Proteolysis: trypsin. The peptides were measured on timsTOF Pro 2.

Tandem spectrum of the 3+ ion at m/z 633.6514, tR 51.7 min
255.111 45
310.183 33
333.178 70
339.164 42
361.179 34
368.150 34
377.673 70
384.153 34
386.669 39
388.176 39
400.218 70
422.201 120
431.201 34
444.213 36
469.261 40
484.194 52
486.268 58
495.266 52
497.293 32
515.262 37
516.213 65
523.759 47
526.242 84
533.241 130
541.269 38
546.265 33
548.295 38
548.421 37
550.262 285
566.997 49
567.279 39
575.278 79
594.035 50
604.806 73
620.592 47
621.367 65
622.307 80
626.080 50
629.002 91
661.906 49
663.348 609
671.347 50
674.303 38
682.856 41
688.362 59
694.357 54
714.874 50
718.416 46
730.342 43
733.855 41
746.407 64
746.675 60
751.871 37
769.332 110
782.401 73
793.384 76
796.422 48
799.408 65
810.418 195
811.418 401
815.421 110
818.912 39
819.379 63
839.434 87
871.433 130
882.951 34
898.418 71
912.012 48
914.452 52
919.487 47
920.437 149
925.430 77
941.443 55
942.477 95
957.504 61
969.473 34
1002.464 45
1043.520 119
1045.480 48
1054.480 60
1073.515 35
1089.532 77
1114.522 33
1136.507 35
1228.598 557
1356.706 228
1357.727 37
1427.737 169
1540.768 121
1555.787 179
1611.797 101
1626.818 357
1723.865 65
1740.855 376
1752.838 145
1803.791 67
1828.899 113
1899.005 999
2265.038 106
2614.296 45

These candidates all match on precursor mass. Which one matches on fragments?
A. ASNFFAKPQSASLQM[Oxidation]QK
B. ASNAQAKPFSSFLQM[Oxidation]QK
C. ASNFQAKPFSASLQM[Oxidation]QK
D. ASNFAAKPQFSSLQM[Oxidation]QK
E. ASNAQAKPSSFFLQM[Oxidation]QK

Answer: E, ASNAQAKPSSFFLQM[Oxidation]QK. b and y ions with a match: 9 for A, 14 for B, 8 for C, 8 for D and 16 for E.

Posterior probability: 0.99
Fragment annotation: 422.201 (y(3)), 550.262 (y(4)), 663.348 (y(5)), 810.418 (y(6)), 957.504 (y(7)), 1228.598 (y(10)), 1356.706 (y(11)), 1427.737 (y(12)), 1555.787 (y(13)), 1626.818 (y(14)), 1740.855 (y(15)), 914.452 (y(16)^2+), 671.347 (b(7)), 942.477 (b(10)), 1089.532 (b(11)), 1752.838 (b(16)), 486.268 (y(4)-CH4SO), 533.241 (y(4)-NH3), 793.384 (y(6)-NH3), 1114.522 (y(9)-NH3), 1723.865 (y(15)-NH3), 255.111 (b(3)-H2O), 925.430 (b(10)-NH3), 400.218 (int KPSS)